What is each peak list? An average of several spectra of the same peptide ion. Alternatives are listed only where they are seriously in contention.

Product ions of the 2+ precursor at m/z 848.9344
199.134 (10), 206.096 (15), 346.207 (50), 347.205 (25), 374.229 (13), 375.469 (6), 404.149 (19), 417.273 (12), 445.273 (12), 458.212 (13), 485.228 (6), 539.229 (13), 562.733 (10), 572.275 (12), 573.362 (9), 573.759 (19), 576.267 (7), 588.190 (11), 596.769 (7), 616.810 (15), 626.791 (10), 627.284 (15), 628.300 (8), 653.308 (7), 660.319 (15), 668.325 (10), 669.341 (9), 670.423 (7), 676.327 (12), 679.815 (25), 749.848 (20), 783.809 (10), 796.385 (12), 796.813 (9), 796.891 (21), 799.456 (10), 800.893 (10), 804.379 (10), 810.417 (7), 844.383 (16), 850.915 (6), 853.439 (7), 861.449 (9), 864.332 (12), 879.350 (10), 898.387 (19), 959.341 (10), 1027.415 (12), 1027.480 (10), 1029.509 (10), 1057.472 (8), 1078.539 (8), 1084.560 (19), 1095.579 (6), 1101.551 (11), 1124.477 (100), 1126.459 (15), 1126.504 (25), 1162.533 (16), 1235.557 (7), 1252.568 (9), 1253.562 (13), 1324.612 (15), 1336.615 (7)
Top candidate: VVFVKPEDDMYINK (confidence 0.99)
Modifications: none | Monoisotopic mass: 1695.8542 Da | Stretches of unproven order: M10-Y11, I12-K14
Interpreted peaks:
199.134: b2
346.207: b3
347.205: b3 M+1
374.229: y3
417.273: a4
445.273: b4
562.733: y9²⁺
572.275: b10-NH3²⁺
573.362: b5
588.190: internal-PEDDM
626.791: y10²⁺
653.308: b11-H2O²⁺
668.325: y5
670.423: b6
676.327: y11²⁺
749.848: y12²⁺
799.456: b7
898.387: y7
1027.415: y8
1029.509: b9
1124.477: y9
1235.557: y10-NH3
1252.568: y10
1253.562: y10 M+1

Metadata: Source organism: Zea mays. Fragmentation: CID.